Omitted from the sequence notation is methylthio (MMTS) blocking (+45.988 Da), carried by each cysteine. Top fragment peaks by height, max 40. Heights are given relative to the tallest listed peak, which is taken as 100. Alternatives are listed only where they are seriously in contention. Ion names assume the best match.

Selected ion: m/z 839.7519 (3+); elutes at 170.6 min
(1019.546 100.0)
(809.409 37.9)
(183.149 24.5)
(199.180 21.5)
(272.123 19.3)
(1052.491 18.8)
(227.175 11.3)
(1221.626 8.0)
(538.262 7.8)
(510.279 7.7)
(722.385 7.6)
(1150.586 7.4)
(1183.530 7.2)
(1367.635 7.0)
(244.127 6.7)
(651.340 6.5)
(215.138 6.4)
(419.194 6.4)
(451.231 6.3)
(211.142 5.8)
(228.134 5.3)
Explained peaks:
451.231 → y(4)
538.262 → y(5) +S
651.340 → y(6) +L
722.385 → y(7) +A
809.409 → y(8) +S
1019.546 → y(10) +PI
510.279 → y(10)^2+
1150.586 → y(11) +M
1221.626 → y(12) +A
227.175 → b(2) +LI
1052.491 → b(9)
1183.530 → b(10) +M
1367.635 → b(12) +IA
199.180 → a(2)
183.149 → PI-CO internal
211.142 → PI internal
Top hit: LIEFGFTDEMIAMPISALSGGW[Trp->Kynurenin]K
Confidence in the match: probable, 85%
Close rivals: anything else - outside chance, 15%
Modified residues: oxidation to kynurenine on W22
Monoisotopic mass: 2516.2331 Da
Backbone bonds with an ion: 11 of 22
Protein: Elongation factor 3A (YEF3, P16521)
Protein's organism: Saccharomyces cerevisiae
Neutral mass: 2516.234 Da
Stretches of unproven order: E3-E9, P14-I15, G20-K23

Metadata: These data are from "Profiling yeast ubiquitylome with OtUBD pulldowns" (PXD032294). Sample species: Saccharomyces cerevisiae. Conditions of this sample: material: whole cell lysate, affinity pulldown eluate; medium: YPD; time: mid-exponential phase. Protein cleavage by trypsin. Instrument of acquisition: Q Exactive.